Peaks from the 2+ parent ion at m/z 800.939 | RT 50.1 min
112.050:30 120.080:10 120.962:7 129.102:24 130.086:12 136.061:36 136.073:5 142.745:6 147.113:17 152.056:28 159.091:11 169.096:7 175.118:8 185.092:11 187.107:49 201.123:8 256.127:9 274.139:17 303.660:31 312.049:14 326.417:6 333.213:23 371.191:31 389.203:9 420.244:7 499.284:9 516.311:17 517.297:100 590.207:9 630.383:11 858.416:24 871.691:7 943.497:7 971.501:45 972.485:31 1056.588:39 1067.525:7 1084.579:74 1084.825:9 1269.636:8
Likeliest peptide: RVC(+57.02)EEIAIIPSK(+58.01)K (medium, 75%)
Precursor neutral mass: 1599.863 Da
Labelled peaks: 147.113 = y1, 333.213 = y2, 420.244 = y3, 517.297 = y4, 630.383 = y5, 858.416 = b7, 971.501 = b8, 1084.579 = b9, 129.102 = y1-18, 130.086 = y1-17, 499.284 = y4-18, 943.497 = a8, 1056.588 = a9, 371.191 = PSK(+58.01) internal

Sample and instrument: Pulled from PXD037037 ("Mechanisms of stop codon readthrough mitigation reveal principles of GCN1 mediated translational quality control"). Species listed for the study: Caenorhabditis elegans and Homo sapiens. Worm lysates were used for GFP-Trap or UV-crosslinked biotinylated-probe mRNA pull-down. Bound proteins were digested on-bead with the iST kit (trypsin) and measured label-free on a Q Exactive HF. Protease for the digest: trypsin. Precursors were fragmented using HCD; instrument: Q Exactive HF.